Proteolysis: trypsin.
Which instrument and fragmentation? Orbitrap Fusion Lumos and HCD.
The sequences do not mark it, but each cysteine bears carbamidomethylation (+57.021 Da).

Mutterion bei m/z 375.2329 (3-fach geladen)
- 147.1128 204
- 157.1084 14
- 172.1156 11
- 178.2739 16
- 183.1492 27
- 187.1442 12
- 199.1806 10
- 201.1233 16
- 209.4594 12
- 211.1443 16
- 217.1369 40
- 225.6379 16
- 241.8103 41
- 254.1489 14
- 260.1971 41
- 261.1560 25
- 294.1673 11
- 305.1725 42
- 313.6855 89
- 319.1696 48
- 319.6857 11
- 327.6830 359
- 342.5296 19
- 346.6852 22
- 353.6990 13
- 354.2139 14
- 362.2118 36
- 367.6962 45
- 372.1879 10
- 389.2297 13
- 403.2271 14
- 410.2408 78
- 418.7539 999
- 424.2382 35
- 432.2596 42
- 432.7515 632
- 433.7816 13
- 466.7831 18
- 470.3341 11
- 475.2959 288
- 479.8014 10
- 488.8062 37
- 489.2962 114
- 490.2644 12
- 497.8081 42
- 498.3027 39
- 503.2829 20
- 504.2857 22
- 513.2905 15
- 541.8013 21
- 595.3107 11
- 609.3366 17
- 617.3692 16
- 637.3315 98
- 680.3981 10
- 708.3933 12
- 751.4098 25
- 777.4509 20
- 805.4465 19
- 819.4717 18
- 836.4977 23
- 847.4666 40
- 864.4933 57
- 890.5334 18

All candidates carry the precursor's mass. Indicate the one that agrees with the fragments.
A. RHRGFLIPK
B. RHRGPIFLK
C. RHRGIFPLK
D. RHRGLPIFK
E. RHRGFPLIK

(E)
Compare the matched b and y ions: 7 for A, 8 for B, 8 for C, 5 for D and 12 for E.

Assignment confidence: 0.99
Fragment ions: y1 (147.1128), internal PL-CO (183.1492), y3++ (187.1442), internal PL (211.1443), b3++ (225.6379), b4++ (254.1489), y2 (260.1971), b2 (294.1673), b5-NH3++ (319.1696), b5++ (327.6830), b6-NH3++ (367.6962), b7-NH3++ (424.2382), b3-H2O (432.2596), b7++ (432.7515), y4 (470.3341), b8++ (489.2962), b4-NH3 (490.2644), b5-NH3 (637.3315), b6 (751.4098), a7 (836.4977), b7-NH3 (847.4666), b7 (864.4933)